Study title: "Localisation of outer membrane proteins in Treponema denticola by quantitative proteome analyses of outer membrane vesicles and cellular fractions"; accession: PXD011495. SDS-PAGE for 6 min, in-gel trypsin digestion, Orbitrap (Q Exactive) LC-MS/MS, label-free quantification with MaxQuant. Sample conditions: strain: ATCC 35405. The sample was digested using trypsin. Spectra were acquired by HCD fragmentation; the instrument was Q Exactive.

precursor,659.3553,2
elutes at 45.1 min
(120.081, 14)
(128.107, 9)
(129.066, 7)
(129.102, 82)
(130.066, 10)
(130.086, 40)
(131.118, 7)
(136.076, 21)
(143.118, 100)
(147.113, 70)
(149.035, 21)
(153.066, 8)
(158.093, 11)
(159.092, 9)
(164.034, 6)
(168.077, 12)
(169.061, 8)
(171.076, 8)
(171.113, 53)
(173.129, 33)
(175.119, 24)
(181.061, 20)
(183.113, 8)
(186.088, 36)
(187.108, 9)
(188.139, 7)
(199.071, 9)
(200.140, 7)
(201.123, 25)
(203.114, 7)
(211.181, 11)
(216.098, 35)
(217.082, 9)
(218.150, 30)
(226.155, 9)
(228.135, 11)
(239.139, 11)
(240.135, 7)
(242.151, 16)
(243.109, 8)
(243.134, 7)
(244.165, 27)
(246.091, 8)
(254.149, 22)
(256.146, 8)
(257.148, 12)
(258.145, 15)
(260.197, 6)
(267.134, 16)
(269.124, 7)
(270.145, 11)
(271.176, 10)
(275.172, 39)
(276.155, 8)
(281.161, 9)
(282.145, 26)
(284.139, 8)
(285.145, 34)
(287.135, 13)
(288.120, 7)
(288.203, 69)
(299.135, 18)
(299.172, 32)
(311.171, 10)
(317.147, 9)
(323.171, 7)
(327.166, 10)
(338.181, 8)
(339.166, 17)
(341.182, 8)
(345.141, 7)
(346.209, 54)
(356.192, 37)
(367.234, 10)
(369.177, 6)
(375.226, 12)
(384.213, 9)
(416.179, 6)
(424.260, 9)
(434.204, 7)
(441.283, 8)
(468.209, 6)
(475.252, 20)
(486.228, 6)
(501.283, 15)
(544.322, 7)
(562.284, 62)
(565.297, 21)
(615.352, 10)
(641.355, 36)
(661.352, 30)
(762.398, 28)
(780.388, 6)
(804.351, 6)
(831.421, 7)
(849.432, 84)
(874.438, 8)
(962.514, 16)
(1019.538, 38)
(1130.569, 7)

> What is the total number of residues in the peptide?
Its length is 14 residues.

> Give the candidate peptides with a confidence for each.
GLQGISTVSEAGAK, probability 99%

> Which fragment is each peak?
mz,ion
147.113,y1+
218.150,y2+
275.172,y3+
346.209,y4+
475.252,y5+
562.284,y6+
661.352,y7+
762.398,y8+
849.432,y9+
962.514,y10+
1019.538,y11+
171.113,b2+
299.172,b3+
356.192,b4+
129.102,y1-H2O+
130.086,y1-NH3+
200.140,y2-H2O+
201.123,y2-NH3+
258.145,y3-NH3+
831.421,y9-H2O+
1130.569,y12-NH3+
565.297,y12-H2O++
281.161,b3-H2O+
282.145,b3-NH3+
338.181,b4-H2O+
339.166,b4-NH3+
143.118,a2+
271.176,a3+
129.066,int AG
158.093,int QG-CO
186.088,int QG
187.108,int VS
199.071,int SE-H2O
217.082,int SE
242.151,int LQ
288.120,int SEA
345.141,int SEAG

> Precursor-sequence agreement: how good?
Calculated m/z 659.3541 implies an error of +1.9 ppm.

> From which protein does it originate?
Zinc ABC transporter, periplasmic zinc-binding protein (troA, Q73NC9), residues 219 to 232.

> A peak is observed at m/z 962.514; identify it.
The ion observed at m/z 962.514 is y10+. It represents the last 10 residues (ISTVSEAGAK), charge 1+.

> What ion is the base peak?
The ion a2+ accounts for m/z 143.118: the first 2 residues (GL), charge 1+, minus CO.